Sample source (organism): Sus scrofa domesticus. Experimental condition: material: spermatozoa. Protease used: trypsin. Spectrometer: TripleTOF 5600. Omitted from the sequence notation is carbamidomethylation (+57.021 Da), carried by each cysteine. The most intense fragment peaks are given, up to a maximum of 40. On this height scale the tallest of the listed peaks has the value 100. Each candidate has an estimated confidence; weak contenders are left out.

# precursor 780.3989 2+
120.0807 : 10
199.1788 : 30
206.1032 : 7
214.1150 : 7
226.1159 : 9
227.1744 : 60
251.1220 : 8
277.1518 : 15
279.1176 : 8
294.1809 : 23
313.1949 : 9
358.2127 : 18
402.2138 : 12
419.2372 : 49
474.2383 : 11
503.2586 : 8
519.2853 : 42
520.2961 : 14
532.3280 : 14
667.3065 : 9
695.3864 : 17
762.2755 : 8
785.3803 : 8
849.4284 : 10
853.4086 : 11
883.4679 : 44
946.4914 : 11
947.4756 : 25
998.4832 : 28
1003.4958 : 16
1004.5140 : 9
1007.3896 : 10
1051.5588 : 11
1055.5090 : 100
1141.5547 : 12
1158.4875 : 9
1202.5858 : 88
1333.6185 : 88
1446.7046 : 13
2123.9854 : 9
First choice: ILMFGDTSYIPFR
Conf.: 99%
PTMs: none
Formula: C74H110N16O19S
Theoretical neutral mass: 1558.7854 Da
Error: -1.4 ppm
Bond coverage: 9 of 12
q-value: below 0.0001
Measured neutral mass: 1558.783 Da
Assigned peaks:
ion	m/z
immonium F	120.0807
a2	199.1788
b2	227.1744
YI internal	277.1518
b3	358.2127
y3-NH3	402.2138
y3	419.2372
y4	532.3280
y11^2	667.3065
y5	695.3864
y7	883.4679
y8	998.4832
y9	1055.5090
b10	1141.5547
y10	1202.5858
y11	1333.6185
y12	1446.7046